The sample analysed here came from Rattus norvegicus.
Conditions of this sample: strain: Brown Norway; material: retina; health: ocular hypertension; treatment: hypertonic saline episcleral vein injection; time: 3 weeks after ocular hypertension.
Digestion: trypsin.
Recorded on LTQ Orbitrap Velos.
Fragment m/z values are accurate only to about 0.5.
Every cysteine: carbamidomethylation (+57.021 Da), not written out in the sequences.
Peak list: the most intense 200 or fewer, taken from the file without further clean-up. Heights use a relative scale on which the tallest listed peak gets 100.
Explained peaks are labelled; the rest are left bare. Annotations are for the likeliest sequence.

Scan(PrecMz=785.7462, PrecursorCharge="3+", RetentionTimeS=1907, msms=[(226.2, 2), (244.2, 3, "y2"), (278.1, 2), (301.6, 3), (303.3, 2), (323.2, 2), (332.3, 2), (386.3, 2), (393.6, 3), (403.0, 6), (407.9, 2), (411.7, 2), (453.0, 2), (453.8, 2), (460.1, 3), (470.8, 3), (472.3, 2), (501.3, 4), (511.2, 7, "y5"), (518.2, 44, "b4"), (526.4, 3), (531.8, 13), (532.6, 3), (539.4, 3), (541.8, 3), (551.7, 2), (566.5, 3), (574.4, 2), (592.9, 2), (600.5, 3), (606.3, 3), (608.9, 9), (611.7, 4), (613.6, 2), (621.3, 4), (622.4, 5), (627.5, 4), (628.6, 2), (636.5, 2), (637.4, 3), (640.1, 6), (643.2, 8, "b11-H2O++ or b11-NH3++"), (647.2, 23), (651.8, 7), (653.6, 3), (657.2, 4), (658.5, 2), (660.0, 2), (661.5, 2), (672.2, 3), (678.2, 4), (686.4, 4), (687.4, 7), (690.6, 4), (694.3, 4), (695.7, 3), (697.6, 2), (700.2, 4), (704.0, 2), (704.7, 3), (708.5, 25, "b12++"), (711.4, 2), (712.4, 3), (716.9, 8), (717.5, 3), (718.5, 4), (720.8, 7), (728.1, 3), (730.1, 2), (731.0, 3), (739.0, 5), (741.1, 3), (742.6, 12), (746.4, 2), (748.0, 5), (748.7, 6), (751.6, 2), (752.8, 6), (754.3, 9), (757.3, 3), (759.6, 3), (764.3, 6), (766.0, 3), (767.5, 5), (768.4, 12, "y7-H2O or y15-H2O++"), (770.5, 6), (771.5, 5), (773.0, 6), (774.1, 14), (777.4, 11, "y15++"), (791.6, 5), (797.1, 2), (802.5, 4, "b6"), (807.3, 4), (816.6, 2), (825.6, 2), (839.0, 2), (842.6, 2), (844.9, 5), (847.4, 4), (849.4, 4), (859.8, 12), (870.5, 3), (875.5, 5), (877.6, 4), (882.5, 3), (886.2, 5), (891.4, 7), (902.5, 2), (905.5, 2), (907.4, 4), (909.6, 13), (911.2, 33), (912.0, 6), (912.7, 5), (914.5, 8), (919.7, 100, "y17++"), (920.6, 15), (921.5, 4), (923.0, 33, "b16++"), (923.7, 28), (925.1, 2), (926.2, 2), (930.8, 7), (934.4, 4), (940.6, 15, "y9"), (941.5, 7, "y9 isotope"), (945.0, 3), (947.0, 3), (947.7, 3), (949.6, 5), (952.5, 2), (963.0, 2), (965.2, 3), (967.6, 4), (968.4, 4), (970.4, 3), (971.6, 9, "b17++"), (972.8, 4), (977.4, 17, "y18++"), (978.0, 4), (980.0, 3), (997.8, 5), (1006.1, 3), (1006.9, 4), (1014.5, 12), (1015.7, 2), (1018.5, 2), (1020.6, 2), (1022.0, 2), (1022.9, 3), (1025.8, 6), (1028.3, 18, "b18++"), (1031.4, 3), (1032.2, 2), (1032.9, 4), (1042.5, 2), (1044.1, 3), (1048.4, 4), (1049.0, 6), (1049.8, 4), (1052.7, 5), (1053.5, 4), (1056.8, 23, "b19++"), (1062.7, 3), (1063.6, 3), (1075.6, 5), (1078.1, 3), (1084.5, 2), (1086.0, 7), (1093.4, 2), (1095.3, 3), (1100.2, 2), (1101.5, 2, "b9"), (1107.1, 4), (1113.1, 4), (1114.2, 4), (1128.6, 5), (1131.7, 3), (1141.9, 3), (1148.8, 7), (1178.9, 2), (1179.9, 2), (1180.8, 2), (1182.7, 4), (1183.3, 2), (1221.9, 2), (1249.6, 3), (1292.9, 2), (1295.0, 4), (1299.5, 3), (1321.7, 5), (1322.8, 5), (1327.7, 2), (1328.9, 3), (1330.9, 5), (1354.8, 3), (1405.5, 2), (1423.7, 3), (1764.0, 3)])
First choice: RMDDQRVTVNSLPGFQPIGPK
Confidence: high
Elemental formula: C102H167N31O31S | Explained intensity: 30% | Bonds covered: 9 of 20 | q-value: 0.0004 | Source protein: Purkinje cell protein 2 (Pcp2, A0A8I5ZW35) | Measured neutral mass: 2354.217 Da